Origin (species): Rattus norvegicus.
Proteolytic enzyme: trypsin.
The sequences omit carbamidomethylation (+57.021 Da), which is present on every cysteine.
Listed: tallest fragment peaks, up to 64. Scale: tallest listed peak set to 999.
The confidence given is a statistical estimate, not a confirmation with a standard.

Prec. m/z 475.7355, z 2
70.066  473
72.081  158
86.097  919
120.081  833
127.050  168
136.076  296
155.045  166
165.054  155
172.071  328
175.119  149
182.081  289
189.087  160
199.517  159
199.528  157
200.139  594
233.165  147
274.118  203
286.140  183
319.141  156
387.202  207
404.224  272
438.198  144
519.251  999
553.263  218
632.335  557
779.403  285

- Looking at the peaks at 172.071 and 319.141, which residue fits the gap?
  gap=147.070; residue=phenylalanine (F); residue mass=147.068

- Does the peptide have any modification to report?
  No, there is none to report.

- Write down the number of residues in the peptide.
  8 residues in total.

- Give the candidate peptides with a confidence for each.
  GNFIDQTR
Est. probability: 90%
Competing matches: none found

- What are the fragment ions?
  imm(L/I) 86.097
imm(F) 120.081
b2-17 155.045
b2 172.071
y1 175.119
b3 319.141
y3-17 387.202
y3 404.224
y4 519.251
y5 632.335
y6 779.403

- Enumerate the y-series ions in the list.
  y1, y3, y4, y5 and y6.

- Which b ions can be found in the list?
  b2 and b3.

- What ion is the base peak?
  The ion at m/z 519.251 is y4, corresponding to the last 4 residues (DQTR), charge 1+.